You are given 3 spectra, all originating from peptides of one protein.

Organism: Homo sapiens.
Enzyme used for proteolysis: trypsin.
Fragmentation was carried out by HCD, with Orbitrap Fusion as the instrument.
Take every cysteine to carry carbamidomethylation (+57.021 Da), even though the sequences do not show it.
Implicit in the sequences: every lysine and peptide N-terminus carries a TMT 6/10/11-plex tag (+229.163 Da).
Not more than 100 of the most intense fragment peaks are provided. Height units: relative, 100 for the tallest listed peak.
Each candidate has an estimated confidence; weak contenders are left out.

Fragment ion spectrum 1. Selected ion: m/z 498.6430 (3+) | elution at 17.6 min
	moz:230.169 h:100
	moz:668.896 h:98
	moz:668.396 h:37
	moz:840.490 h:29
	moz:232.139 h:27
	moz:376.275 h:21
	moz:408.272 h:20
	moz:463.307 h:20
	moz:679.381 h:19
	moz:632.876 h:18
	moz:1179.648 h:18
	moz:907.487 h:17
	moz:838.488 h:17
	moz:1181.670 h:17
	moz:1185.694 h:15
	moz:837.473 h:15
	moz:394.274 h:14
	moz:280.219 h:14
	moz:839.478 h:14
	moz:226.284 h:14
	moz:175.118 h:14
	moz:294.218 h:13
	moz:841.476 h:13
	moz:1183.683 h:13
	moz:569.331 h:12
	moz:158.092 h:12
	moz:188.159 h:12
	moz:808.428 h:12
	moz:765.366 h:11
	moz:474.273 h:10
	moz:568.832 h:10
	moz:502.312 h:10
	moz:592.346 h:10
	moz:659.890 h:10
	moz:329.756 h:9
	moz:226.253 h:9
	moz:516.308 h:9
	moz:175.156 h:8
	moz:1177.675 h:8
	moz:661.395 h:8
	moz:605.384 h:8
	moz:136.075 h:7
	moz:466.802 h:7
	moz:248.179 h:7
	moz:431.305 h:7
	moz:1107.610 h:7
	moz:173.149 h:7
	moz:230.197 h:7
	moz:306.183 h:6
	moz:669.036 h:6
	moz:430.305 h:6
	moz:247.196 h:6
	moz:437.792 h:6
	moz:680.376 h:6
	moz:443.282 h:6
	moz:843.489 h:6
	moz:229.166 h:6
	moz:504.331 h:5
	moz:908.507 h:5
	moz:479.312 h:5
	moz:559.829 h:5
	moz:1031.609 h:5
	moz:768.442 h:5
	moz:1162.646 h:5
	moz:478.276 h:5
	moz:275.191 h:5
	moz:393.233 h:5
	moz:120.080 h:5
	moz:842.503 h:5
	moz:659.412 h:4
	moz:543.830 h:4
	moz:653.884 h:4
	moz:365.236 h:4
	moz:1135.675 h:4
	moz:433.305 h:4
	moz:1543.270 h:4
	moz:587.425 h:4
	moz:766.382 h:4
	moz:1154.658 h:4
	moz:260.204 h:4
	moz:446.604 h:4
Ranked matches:
1. KVESESK (confidence 0.99)
Ion assignments:
- intact tag, 230.169
- b(1)++, 294.218
- y(1), 376.275
- b(3)++, 408.272
- y(2), 463.307
- b(5)++, 516.308
- b(6)++, 559.829
- b(1), 587.425
- y(3), 592.346
- y(4), 679.381
- y(5), 808.428
- y(6), 907.487
- b(5), 1031.609

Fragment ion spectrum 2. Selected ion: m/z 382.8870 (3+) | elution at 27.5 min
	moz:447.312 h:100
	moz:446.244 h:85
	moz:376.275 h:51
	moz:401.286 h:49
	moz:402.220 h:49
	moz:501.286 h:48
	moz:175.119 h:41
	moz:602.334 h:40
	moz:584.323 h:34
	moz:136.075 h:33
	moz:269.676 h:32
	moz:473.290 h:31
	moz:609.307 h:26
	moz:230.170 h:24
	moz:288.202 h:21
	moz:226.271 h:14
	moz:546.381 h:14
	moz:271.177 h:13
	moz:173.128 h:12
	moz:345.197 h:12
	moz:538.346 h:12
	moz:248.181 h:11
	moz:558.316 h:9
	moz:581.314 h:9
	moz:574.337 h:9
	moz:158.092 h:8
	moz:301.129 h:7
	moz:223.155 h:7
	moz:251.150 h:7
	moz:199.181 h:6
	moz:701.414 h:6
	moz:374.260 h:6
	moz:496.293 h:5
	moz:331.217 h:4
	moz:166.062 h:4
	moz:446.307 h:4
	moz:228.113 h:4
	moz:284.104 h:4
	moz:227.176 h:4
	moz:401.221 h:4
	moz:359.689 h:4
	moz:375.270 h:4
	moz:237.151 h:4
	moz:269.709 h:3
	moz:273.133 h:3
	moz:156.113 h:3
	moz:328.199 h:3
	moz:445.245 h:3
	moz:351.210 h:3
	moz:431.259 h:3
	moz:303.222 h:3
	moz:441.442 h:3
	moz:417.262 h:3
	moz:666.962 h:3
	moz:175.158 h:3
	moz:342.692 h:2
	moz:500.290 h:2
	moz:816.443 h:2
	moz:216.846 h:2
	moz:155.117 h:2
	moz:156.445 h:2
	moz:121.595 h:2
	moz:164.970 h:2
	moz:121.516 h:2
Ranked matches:
1. TDYHILR (confidence 0.99)
Ion assignments:
- immonium Y, 136.075
- y(1)-NH3, 158.092
- y(1), 175.119
- intact tag, 230.170
- y(4)++, 269.676
- y(2)-NH3, 271.177
- y(2), 288.202
- a(1), 303.222
- b(1), 331.217
- y(5)-NH3++, 342.692
- y(5)++, 351.210
- y(3), 401.286
- b(2), 446.244
- y(4), 538.346
- a(3), 581.314
- b(3), 609.307
- y(5), 701.414
- y(6), 816.443

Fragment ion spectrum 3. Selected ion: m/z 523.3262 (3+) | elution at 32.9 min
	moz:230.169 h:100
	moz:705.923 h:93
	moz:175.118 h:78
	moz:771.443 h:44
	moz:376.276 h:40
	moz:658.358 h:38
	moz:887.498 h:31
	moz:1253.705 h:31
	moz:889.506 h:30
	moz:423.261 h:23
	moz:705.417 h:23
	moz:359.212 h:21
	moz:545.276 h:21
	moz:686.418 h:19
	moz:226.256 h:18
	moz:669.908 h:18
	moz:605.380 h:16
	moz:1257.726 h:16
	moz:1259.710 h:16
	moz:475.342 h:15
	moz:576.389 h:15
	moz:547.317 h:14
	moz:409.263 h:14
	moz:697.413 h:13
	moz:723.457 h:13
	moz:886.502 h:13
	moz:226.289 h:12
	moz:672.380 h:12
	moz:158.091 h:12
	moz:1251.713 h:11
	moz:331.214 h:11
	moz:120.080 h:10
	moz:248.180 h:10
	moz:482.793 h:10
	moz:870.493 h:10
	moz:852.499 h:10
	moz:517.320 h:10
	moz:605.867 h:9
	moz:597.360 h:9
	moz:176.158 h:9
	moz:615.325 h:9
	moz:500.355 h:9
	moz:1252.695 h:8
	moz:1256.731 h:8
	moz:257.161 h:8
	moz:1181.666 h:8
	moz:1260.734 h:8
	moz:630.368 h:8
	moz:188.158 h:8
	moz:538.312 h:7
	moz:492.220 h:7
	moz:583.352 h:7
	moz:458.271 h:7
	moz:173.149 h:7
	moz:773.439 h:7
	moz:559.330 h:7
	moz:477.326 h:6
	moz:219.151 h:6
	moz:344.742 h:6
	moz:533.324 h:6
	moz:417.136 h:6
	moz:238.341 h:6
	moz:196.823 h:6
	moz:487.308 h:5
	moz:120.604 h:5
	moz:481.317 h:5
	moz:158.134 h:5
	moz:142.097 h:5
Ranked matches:
1. EKEFTVK (confidence 0.99)
Ion assignments:
- immonium F, 120.080
- intact tag, 230.169
- a(1), 331.214
- b(1), 359.212
- y(1), 376.276
- b(3)++, 423.261
- y(2), 475.342
- precursor-H2O+++, 517.320
- b(5)-H2O++, 538.312
- b(5)++, 547.317
- y(3), 576.389
- y(6)++, 605.380
- y(4), 723.457
- y(5), 852.499

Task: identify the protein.
Chromodomain-helicase-DNA-binding protein 9 (CHD9, Q3L8U1).